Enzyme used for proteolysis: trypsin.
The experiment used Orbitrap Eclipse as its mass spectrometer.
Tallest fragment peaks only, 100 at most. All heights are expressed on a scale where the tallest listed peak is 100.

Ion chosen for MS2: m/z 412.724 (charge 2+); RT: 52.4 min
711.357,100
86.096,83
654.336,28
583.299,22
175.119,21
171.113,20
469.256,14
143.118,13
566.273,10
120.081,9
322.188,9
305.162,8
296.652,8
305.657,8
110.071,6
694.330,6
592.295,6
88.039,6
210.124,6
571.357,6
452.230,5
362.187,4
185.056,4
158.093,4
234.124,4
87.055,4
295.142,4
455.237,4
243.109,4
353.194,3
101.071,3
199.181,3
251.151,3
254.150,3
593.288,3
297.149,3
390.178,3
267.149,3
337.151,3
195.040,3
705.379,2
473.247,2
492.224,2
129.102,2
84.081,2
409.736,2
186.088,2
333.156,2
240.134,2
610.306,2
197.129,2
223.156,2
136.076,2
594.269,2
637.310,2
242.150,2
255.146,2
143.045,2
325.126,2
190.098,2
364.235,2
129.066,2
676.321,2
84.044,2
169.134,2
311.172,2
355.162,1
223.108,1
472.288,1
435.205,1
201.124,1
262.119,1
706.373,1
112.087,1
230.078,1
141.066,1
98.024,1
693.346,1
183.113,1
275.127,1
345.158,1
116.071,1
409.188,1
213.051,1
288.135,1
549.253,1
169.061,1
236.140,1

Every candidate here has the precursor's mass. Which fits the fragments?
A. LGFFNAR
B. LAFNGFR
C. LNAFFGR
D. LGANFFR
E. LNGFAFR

It is D, LGANFFR.

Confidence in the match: firm, 99%
What each peak is:
ion	m/z
y1	175.119
y2	322.188
y3	469.256
y4	583.299
y5	654.336
y6	711.357
b2	171.113
b3	242.150
y1-NH3	158.093
y2-NH3	305.162
y3-NH3	452.230
y4-NH3	566.273
y5-NH3	637.310
y6-NH3	694.330
a2	143.118
internal GA-CO	101.071
internal GA	129.066
internal AN	186.088
internal NF-CO	234.124
internal GAN	243.109
internal NF	262.119
internal FF-CO	267.149
internal FF	295.142
internal ANF	333.156
internal GANF	390.178
internal NFF	409.188
immonium L/I	86.096
immonium N	87.055
immonium R-NH3	112.087
immonium F	120.081